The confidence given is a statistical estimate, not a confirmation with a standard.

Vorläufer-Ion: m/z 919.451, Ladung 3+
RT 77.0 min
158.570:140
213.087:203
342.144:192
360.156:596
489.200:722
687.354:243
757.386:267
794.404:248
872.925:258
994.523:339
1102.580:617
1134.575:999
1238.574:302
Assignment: DPFEPPDAPDKPIVEDVTSNSM[Oxidation]LVK
Confidence in the match: 90%
Other possibilities: none
PTMs: oxidation on M22
Elemental formula: C121H190N28O43S
Monoisotopic mass: 2755.3262 Da
Intensity explained: 76%
Cleavages seen: 5 of 24
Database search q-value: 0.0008
From protein: Titin (Ttn, A2ASS6)
Location: 16687-16711
Labelled peaks: 213.087 = b(2); 342.144 = b(3)-H2O; 360.156 = b(3); 489.200 = b(4); 794.404 = y(7); 994.523 = y(9); 1102.580 = y(21)-CH4SO 2+; 1134.575 = y(21) 2+

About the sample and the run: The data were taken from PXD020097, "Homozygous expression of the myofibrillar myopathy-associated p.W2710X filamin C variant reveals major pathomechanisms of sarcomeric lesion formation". The sample was obtained from Mus musculus. Digest: trypsin. The instrument used was Q Exactive.